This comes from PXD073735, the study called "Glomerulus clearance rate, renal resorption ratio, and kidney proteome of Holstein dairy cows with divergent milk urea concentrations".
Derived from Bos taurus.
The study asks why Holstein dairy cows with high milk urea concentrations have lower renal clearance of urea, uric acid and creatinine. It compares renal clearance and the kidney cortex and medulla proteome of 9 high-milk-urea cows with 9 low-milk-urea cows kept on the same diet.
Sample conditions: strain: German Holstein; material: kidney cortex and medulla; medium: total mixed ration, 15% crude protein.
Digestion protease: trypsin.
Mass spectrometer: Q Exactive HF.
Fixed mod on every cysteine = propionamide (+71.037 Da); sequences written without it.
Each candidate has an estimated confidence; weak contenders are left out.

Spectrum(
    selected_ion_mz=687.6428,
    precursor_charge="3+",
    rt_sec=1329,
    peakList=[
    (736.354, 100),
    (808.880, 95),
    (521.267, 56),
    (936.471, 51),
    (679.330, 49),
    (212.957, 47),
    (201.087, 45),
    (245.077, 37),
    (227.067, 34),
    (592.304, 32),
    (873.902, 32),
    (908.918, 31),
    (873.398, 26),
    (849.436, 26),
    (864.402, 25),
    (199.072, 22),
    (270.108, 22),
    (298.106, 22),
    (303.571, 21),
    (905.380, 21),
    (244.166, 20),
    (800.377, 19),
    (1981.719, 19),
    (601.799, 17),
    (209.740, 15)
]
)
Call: EDAEGQTQHESLGSAGTSTR (prob. 0.99)
Mods: none; Elemental formula: C80H129N27O37; Theoretical neutral mass: 2059.9043 Da; Precursor mass error: +1.1 ppm; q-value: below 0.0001; From protein: Solute carrier family 23 member 1 (SLC23A1, A0AAA9TVF2); Protein positions: 41-60; Organism: Bos taurus
Identified fragments:
y5	521.267
y6	592.304
y7	679.330
y8	736.354
y9	849.436
y10	936.471
y12(2+)	601.799
y16(2+)	808.880
y17(2+)	873.398
y18(2+)	908.918
b2	245.077
y16-17(2+)	800.377
y17-18(2+)	864.402
b2-18	227.067
b3-18	298.106
AE internal	201.087
y17(2+) isotope	873.902